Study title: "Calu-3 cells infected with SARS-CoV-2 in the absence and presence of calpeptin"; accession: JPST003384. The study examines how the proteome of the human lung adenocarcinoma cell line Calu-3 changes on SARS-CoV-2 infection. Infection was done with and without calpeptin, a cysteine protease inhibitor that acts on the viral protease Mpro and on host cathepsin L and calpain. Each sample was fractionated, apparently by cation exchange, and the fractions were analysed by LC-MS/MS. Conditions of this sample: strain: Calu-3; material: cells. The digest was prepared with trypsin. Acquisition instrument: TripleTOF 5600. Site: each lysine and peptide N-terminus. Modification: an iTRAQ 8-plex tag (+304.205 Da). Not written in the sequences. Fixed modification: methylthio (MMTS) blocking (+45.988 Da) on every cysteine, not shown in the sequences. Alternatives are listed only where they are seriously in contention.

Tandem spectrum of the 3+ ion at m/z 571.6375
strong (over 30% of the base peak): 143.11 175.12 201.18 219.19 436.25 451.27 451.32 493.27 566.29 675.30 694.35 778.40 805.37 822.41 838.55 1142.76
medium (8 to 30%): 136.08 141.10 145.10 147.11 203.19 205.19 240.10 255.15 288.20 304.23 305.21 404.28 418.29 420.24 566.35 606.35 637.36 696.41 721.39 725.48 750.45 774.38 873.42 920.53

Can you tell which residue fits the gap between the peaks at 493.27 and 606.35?
A residue mass of 113.08, that of leucine or isoleucine (L/I), matches the observed gap of 113.08.

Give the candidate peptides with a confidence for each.
- MGLDGLQQDYIR - almost certain

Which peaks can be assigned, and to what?
175.12 → y1+
288.20 → y2+
451.27 → y3+
566.29 → y4+
694.35 → y5+
822.41 → y6+
436.25 → b1+
493.27 → b2+
606.35 → b3+
721.39 → b4+
778.40 → b5+
805.37 → y6-NH3+
136.08 → Imm-Y
305.21 → tag ion

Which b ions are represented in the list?
b1, b2, b3, b4 and b5.

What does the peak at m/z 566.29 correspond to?
The annotation at m/z 566.29 is y4+, which stands for the last 4 residues (DYIR), charge 1+.

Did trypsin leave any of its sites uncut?
Zero missed sites.